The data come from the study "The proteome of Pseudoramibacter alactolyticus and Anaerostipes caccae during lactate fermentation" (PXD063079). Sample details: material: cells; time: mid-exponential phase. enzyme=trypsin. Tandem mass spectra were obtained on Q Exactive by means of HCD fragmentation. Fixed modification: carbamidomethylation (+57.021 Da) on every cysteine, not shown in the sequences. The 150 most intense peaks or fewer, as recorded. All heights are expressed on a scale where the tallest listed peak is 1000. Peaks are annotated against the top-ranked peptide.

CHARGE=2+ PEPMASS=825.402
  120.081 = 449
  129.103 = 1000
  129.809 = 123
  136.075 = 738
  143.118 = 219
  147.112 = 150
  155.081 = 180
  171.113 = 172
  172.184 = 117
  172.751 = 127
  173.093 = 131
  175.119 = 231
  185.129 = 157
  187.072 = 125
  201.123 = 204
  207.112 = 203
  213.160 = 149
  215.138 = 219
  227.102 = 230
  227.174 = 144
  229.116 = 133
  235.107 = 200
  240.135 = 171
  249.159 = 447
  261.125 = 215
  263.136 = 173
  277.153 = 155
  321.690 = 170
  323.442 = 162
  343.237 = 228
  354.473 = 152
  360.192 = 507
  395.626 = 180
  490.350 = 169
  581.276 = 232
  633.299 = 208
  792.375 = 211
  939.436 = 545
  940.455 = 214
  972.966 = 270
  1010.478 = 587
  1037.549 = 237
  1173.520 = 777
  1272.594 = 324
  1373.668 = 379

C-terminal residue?
Arginine [R].

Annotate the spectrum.
y1 +R	175.119
y6	792.375
y7 +F	939.436
y8 +A	1010.478
y9 +Y	1173.520
y10 +V	1272.594
y11 +T	1373.668
b2 +YL	277.153
b3-H2O	360.192
a2	249.159
int(TV)	201.123
int(YA-CO)	207.112
int(LT)	215.138
int(YA)	235.107
imm F	120.081
imm Y	136.075

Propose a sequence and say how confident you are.
YLTVYAFSTENWR - 0.99

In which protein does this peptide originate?
Isoprenyl transferase (uppS, B0MD59, Anaerostipes caccae), residues 53 to 65.

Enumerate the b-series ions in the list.
b2.

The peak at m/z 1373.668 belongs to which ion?
The ion y11 gives the peak at m/z 1373.668; it corresponds to the last 11 residues (TVYAFSTENWR), charge 1+.